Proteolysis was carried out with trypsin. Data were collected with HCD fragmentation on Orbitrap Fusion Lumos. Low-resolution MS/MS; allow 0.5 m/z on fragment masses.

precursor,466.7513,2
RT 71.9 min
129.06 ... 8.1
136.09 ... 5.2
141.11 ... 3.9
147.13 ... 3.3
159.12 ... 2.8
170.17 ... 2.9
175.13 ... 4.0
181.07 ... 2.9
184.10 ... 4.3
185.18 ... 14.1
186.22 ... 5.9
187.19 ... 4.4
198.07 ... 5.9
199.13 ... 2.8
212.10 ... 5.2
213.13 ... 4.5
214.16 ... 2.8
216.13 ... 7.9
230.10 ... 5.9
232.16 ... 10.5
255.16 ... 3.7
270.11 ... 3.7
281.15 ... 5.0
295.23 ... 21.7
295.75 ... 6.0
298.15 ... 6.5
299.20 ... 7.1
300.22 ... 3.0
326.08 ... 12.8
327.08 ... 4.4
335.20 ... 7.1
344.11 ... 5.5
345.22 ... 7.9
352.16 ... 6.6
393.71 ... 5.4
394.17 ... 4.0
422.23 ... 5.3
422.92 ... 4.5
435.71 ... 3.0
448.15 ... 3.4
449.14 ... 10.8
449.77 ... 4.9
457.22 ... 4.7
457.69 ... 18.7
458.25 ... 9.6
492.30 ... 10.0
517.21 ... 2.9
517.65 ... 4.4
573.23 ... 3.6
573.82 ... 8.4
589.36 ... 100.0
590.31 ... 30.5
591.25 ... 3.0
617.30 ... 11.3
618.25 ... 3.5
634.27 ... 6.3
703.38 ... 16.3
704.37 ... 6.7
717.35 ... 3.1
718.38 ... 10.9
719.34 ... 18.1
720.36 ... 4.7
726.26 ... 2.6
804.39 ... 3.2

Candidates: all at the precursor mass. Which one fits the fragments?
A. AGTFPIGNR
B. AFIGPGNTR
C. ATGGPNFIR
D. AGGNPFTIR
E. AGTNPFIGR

Which one? E, AGTNPFIGR.

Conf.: 0.99
Ion assignments: b2 129.06, y1 175.13, b3-H2O 212.10, b3 230.10, y2 232.16, y5²⁺ 295.23, b4-H2O 326.08, b4 344.11, y3 345.22, precursor-H2O²⁺ 457.69, y4 492.30, y5 589.36, y5 13C 590.31, y6 703.38, y6 13C 704.37, y7 804.39